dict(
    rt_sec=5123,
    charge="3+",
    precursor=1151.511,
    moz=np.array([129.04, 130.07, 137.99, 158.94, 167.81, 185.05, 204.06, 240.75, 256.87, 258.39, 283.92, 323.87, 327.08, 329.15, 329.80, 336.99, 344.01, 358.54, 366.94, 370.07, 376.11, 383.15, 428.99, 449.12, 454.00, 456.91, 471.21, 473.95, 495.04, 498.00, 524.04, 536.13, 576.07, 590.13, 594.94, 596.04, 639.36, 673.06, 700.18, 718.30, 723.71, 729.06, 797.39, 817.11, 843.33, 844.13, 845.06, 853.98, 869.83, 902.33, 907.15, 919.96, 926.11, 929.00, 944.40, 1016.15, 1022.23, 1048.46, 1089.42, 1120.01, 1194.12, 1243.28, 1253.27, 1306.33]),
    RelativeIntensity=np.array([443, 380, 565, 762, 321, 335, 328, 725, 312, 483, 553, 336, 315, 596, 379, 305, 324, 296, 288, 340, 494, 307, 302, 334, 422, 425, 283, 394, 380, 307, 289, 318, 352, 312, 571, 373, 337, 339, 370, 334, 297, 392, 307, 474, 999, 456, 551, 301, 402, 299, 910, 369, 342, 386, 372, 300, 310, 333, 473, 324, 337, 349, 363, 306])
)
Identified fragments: 376.11 is y3, 723.71 is y6, 919.96 is y17++, 471.21 is y4-H2O, 158.94 is Imm-W
Best hit: EEGVSQQGQGAGSAPSGSGSSWVQGDDPSM[+15.9949]SLTQK (prob. 60%)
Neutral mass: 3451.511 Da

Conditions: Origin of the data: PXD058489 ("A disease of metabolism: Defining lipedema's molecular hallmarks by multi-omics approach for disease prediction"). The biological material was derived from Homo sapiens. Sample conditions: run type: fraction series; material: subcutaneous adipose tissue; fraction: gel slice 1. The sample was digested using trypsin. Measurements were performed with Orbitrap Fusion Lumos as the instrument. MS2 resolution: low (0.5 m/z tolerance).